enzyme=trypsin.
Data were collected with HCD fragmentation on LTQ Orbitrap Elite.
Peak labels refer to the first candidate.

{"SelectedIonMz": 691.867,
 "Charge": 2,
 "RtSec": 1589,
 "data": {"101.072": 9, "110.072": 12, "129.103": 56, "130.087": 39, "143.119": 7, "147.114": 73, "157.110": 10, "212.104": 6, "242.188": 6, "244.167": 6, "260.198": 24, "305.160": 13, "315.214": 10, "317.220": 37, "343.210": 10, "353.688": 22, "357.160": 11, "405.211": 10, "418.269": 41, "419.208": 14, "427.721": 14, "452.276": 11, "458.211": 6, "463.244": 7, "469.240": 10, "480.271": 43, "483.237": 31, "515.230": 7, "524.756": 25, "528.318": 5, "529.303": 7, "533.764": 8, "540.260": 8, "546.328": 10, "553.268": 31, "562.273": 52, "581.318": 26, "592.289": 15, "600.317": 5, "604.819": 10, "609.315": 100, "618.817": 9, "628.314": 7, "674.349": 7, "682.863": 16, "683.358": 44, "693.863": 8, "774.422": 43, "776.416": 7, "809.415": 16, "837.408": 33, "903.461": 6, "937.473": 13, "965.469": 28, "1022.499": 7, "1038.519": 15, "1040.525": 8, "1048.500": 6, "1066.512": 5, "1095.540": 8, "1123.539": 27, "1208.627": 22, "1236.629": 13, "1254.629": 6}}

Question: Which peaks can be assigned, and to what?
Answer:
y1 147.114
y2 260.198
y3 317.220
y4 418.269
y5 546.328
y7 774.422
y8 903.461
y9 1040.525
b3 343.210
b4 480.271
b5 609.315
b6^2+ 353.688
b7 837.408
b7^2+ 419.208
b8 965.469
b8^2+ 483.237
b9 1066.512
b9^2+ 533.764
b10 1123.539
b10^2+ 562.273
b11 1236.629
b11^2+ 618.817
y1-18 129.103
y1-17 130.087
y2-18 242.188
y5-18 528.318
y5-17 529.303
y11-18 1208.627
b4-17 463.244
b5-17 592.289
b9-18 1048.500
b9-18^2+ 524.756
b10-18^2+ 553.268
a3 315.214
a4 452.276
a5 581.318
a7 809.415
a8 937.473
a9 1038.519
a10 1095.540
p-18^2+ 682.863
p-17^2+ 683.358
int(PMQ) 357.160
int(PMQT) 458.211
int(PMQTG) 515.230
int(PMQTGL) 628.314
immonium Q 101.072
immonium H 110.072

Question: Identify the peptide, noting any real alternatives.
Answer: RSVHEPMQTGLK, almost certain, 99%

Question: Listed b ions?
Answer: b3, b4, b5, b6, b7, b8, b9, b10 and b11.

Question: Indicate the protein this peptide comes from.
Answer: ATP synthase subunit alpha (ATP1, A0A1D8PDC4), residues 178 to 189.

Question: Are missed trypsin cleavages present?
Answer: Yes, 1; the enzyme did not cut after R1.